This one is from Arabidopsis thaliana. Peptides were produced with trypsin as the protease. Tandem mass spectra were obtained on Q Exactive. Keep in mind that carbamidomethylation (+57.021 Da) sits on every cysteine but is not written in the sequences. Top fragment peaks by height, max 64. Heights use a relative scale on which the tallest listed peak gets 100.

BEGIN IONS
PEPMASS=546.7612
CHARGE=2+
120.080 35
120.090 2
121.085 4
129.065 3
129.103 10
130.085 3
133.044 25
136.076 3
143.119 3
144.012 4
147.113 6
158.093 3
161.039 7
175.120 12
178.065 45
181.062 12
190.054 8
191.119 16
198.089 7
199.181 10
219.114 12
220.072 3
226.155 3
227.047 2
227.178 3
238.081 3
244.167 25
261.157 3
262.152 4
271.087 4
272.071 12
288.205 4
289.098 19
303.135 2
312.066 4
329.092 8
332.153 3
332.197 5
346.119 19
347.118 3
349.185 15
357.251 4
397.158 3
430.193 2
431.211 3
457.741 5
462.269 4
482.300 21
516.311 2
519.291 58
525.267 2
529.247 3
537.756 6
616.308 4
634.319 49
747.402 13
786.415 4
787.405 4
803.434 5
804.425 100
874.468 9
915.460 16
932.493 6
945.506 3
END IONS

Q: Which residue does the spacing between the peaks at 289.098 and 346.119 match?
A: The difference is 57.021, which corresponds to glycine (G), residue mass 57.021.

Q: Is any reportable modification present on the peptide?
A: The answer is no.

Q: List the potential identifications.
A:
  CQGLDGLSSR | very strong, 99%

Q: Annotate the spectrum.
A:
| m/z | ion |
|---|---|
| 133.044 | a1 |
| 158.093 | y1-NH3 |
| 175.120 | y1 |
| 262.152 | y2 |
| 271.087 | b2-H2O |
| 272.071 | b2-NH3 |
| 289.098 | b2 |
| 329.092 | b3-NH3 |
| 346.119 | b3 |
| 349.185 | y3 |
| 457.741 | y9-H2O^2+ |
| 462.269 | y4 |
| 519.291 | y5 |
| 537.756 | precursor-H2O^2+ |
| 616.308 | y6-H2O |
| 634.319 | y6 |
| 747.402 | y7 |
| 786.415 | y8-H2O |
| 787.405 | y8-NH3 |
| 804.425 | y8 |
| 915.460 | y9-NH3 |
| 932.493 | y9 |